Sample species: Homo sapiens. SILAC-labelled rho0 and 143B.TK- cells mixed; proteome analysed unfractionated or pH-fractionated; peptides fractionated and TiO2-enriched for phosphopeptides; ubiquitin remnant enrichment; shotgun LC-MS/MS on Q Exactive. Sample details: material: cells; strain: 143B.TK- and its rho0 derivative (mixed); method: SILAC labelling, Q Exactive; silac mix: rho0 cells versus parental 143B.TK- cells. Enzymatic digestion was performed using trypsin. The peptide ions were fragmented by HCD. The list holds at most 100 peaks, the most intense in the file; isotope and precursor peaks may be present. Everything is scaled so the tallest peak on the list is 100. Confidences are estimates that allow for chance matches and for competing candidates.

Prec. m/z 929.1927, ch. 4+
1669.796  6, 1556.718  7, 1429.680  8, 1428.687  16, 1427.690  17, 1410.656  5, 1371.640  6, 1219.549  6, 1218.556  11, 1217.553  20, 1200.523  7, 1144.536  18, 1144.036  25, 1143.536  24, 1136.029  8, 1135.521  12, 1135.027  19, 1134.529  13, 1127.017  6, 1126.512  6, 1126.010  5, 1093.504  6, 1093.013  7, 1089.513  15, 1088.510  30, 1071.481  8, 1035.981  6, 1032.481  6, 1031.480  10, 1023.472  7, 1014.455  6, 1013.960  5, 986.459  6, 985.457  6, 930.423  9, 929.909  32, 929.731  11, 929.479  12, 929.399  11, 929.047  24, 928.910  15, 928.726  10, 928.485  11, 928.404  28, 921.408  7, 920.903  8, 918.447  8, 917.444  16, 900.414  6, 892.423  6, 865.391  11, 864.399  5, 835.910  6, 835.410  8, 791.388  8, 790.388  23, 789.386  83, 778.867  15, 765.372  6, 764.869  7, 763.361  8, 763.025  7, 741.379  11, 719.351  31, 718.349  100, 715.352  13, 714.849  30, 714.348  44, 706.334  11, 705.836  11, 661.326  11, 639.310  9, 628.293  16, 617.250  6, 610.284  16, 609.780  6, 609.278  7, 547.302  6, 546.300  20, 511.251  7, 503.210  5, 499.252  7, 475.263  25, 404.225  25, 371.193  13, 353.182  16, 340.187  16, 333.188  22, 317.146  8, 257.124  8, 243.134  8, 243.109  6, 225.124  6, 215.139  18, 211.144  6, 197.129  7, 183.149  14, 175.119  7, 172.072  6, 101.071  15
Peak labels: 175.12 = y1 +R, 333.19 = y3 +SA, 404.23 = y4 +A, 475.26 = y5 +A, 546.30 = y6 +A, 661.33 = y7 +D, 718.35 = y8 +G, 789.39 = y9 +A, 917.44 = y10 +Q, 1031.48 = y11 +N, 1088.51 = y12 +G, 1217.55 = y13 +E, 609.28 = y13²⁺, 1427.69 = y15 +PI, 714.35 = y15²⁺, 764.87 = y16²⁺ +T, 243.13 = b2 +EI, 371.19 = b3 +Q, 499.25 = b4 +Q, 628.29 = b5 +E, 741.38 = b6 +L, 1371.64 = b12, 1556.72 = b14 +GQ, 778.87 = b14²⁺, 835.41 = b15²⁺ +L, 892.42 = b16²⁺ +N, 985.46 = b18²⁺ +GE, 1035.98 = b19²⁺ +T, 1093.01 = b20²⁺ +N, 1143.54 = b21²⁺ +T, 900.41 = y10-NH3, 1071.48 = y12-NH3, 1200.52 = y13-NH3, 1013.96 = y21-NH3²⁺, 225.12 = b2-H2O, 353.18 = b3-H2O, 610.28 = b5-H2O, 1410.66 = b13-H2O, 705.84 = b13-H2O²⁺, 1134.53 = b21-H2O²⁺, 215.14 = a2, 172.07 = int. NG, 183.15 = int. PI-CO, 211.14 = int. PI, 243.11 = int. NQ, 257.12 = int. QQ, 317.15 = int. TNT, 340.19 = int. PIE, 511.25 = int. PIEGN, 639.31 = int. PIEGNQ, 101.07 = Q immonium, 547.30 = y6 iso1, 609.78 = y13²⁺ iso1, 706.33 = b13-H2O²⁺ iso1, 714.85 = y15²⁺ iso1, 715.35 = y15²⁺ iso2, 719.35 = y8 iso1, 765.37 = y16²⁺ iso1, 790.39 = y9 iso1, 791.39 = y9 iso2, 835.91 = b15²⁺ iso1, 918.45 = y10 iso1, 1014.46 = y21-NH3²⁺ iso1, 1032.48 = y11 iso1, 1089.51 = y12 iso1, 1135.03 = b21-H2O²⁺ iso1, 1135.52 = b21-H2O²⁺ iso2, 1136.03 = b21-H2O²⁺ iso3, 1144.04 = b21²⁺ iso1, 1144.54 = b21²⁺ iso2, 1218.56 = y13 iso1, 1219.55 = y13 iso2, 1428.69 = y15 iso1, 1429.68 = y15 iso2
Candidate: EIQQELSSGRNEGQLNGETNTPIEGNQAGDAAASAR with an M+1 precursor
Confidence: probable
Modifications: none | Molecular formula: C148H242N50O62 | Explained intensity: 80% | Bond coverage: 25 of 35 | Taxon: Homo sapiens | Order taken from the database: E1-I2, S7-E12, G13-Q14, G17-E18, P22-I23, S34-A35